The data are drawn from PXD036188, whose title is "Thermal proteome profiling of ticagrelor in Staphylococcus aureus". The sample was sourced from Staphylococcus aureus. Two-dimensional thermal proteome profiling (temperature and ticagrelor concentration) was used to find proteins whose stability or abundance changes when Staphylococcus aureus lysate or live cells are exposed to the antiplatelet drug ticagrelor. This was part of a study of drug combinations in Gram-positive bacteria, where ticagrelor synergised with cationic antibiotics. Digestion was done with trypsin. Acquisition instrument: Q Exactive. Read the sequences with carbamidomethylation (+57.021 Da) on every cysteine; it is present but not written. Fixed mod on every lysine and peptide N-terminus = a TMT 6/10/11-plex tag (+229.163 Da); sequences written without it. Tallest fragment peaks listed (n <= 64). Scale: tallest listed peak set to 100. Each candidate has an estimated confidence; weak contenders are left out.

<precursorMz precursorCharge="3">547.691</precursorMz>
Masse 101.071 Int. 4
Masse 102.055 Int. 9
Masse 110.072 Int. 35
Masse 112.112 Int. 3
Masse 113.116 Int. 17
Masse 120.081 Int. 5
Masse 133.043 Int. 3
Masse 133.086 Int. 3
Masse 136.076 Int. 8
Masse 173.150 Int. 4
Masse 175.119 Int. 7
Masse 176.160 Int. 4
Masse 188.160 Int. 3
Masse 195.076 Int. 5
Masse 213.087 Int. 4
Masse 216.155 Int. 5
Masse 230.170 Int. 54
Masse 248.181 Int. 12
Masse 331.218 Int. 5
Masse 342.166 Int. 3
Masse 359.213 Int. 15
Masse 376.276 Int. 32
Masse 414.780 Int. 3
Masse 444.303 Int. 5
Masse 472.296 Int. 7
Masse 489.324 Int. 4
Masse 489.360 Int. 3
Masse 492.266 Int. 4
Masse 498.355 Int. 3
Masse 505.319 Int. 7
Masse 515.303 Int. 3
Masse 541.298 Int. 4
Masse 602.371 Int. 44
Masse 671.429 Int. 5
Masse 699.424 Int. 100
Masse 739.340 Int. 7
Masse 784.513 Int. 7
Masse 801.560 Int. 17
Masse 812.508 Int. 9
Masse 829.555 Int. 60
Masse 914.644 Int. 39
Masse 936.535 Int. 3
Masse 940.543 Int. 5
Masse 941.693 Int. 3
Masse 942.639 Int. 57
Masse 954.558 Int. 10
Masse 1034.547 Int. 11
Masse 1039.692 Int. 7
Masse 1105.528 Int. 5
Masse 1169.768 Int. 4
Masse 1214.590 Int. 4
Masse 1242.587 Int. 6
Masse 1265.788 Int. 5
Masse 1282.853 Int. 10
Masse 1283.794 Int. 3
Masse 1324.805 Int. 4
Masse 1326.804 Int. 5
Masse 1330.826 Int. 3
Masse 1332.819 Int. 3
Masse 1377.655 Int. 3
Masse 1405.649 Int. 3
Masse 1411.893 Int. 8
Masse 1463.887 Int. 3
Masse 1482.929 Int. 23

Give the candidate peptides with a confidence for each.
ELKLPPEK
Reliability: firm, 99%
Next best: -

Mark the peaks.
376.276 y1 +K
505.319 y2 +E
602.371 y3 +P
699.424 y4 +P
812.508 y5 +L
1169.768 y6 +K
1282.853 y7 +L
359.213 b1 +E
472.296 b2 +L
829.555 b3 +K
942.639 b4 +L
1039.692 b5 +P
1265.788 b7 +PE
331.218 a1
444.303 a2
801.560 a3
914.644 a4
102.055 imm E
230.170 tag ion

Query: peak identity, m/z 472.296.
The ion b2 accounts for m/z 472.296: the first 2 residues (EL), charge 1+.

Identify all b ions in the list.
b1, b2, b3, b4, b5 and b7.